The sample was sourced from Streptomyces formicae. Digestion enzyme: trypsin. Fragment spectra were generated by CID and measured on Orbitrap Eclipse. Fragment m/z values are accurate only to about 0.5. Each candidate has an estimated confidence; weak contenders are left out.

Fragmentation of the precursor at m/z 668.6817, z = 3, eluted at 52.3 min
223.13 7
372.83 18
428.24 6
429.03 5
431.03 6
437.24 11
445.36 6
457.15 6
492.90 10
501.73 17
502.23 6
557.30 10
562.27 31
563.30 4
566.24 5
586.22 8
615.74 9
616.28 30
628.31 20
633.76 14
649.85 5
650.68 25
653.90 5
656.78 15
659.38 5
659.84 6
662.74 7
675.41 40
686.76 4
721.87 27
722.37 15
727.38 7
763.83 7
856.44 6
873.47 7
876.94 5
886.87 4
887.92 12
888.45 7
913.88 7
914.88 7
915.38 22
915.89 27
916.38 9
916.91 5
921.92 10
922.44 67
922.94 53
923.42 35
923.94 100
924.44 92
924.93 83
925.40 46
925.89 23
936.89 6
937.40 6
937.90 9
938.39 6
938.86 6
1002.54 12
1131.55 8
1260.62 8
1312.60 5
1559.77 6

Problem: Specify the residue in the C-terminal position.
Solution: Arginine (R).

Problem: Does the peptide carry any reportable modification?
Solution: Yes. Reportable: a TMTpro tag on the N-terminus.

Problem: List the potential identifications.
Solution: [+304.2071]-GAELPTEEEVAENRR - 0.99

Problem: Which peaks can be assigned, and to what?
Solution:
  445.36 y3
  223.13 y3²⁺
  372.83 y6²⁺
  437.24 y7²⁺
  721.87 y12²⁺
  562.27 b3
  675.41 b4
  1260.62 b9
  1559.77 b12
  915.89 b14²⁺
  628.31 y5-NH3
  727.38 y6-NH3
  1312.60 y11-NH3
  492.90 b7-H2O²⁺ or y8-H2O²⁺
  501.73 y8²⁺ or b7²⁺
  656.78 y11-NH3²⁺ or y11-H2O²⁺
  1002.54 y8 or b7
  1131.55 y9 or b8
  662.74 prec-H2O³⁺
  563.30 b3+i

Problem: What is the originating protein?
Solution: Ribosomal RNA small subunit methyltransferase H (rsmH, A0ABY3WPK8), residues 296 to 310.

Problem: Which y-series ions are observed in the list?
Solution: y3, y6, y7 and y12.

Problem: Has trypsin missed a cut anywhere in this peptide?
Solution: Total missed: 1 (after R14).